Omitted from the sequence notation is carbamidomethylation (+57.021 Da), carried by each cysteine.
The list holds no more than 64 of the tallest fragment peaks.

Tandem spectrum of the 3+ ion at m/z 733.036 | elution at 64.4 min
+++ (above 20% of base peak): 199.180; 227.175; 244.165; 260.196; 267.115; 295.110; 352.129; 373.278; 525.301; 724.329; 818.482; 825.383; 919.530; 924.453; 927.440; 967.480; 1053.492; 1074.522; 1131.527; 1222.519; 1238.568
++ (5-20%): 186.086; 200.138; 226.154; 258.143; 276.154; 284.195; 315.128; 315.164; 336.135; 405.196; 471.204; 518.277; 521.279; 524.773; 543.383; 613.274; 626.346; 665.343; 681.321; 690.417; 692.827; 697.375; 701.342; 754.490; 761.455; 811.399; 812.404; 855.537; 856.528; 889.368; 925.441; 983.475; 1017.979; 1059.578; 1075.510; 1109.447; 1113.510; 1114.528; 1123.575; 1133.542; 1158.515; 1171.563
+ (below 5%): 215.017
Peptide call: KGEPLTADDFGM(+15.99)TGAM(+15.99)AVLLK
Estimated confidence: very high, 99%
Modifications: oxidation on M12 and oxidation on M16
Calculated mass: 2196.0806 Da
Observed mass: 2196.086 Da
Assigned peaks: 927.440: b9, 818.482: y8, 1131.527: b11, 919.530: y9, 352.129: int FGM(+15.99), 373.278: y3, 260.196: y2, 525.301: b5, 1074.522: b10, 315.164: b3, 690.417: y6, 543.383: y5, 812.404: b8, 697.375: b7, 761.455: y7, 524.773: y10-H2O++, 1113.510: b11-H2O, 626.346: b6, 284.195: int AVL, 1123.575: y11, 1059.578: y11-CH4SO

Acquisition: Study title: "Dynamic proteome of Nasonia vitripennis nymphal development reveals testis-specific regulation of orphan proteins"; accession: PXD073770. The sample was obtained from Nasonia vitripennis. The sample was digested using trypsin. Note that the instrument was Q Exactive HF.